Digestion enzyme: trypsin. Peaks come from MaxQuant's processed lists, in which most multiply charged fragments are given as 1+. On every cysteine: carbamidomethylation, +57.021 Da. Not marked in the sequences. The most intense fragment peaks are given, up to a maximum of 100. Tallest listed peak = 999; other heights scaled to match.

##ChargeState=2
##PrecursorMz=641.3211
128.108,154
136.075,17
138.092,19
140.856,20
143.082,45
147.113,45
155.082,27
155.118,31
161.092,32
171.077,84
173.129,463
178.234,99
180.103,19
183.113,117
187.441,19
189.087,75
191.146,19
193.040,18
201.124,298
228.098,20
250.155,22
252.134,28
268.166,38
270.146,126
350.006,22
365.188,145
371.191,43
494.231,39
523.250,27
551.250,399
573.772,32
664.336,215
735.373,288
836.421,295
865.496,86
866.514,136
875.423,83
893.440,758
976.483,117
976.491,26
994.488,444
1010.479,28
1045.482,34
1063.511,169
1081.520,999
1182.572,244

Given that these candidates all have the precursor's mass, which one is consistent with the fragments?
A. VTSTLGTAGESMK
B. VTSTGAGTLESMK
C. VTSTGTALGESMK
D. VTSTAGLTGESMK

Best fit: C

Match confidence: near certain
Peak assignments: 147.113 [y1]; 161.092 [int(TS-CO)]; 171.077 [int(TS-H2O)]; 173.129 [a2]; 183.113 [b2-H2O]; 189.087 [int(TS)]; 201.124 [b2]; 270.146 [b3-H2O]; 365.188 [y3]; 371.191 [b4-H2O]; 494.231 [y4]; 551.250 [y5]; 664.336 [y6]; 735.373 [y7]; 836.421 [y8]; 875.423 [y9-H2O]; 893.440 [y9]; 976.483 [y10-H2O]; 994.488 [y10]; 1063.511 [y11-H2O]; 1081.520 [y11]; 1182.572 [y12]